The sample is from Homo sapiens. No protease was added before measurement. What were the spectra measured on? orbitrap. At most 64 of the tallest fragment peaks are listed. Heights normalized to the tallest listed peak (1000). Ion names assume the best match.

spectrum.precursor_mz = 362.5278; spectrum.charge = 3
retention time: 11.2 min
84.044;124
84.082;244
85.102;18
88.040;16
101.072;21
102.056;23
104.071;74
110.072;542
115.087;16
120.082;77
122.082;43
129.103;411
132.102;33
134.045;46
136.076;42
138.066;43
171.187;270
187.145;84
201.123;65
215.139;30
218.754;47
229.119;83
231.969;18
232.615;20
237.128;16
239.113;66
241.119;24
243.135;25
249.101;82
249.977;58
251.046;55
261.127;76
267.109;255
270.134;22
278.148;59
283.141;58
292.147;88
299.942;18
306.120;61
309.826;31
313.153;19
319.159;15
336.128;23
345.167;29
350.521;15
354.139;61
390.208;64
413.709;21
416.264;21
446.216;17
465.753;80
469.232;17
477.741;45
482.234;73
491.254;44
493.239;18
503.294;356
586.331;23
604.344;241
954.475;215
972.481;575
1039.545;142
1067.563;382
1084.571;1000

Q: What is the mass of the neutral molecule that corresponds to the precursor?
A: M = (m/z − 1.00728) × 3 = 1084.562 Da.

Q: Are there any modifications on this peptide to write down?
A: No.

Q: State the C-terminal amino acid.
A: L/I, that is, leucine or isoleucine.

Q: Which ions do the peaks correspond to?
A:
84.044,imm(E-H2O)
84.082,imm(K-NH3)
101.072,imm(Q)
102.056,imm(E)
110.072,imm(H)
132.102,y1
232.615,b4-H2O 2+
239.113,a2
243.135,y2-NH3
249.101,b2-H2O
267.109,b2
283.141,b5-H2O 2+
292.147,b5 2+
336.128,b3-H2O
354.139,b3
413.709,b7 2+
416.264,y3
465.753,y8-H2O 2+
469.232,b8-NH3 2+
477.741,b8 2+
482.234,b4
503.294,y4
586.331,y5-H2O
604.344,y5
954.475,b8

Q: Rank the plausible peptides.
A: HESKTSRQI 0.99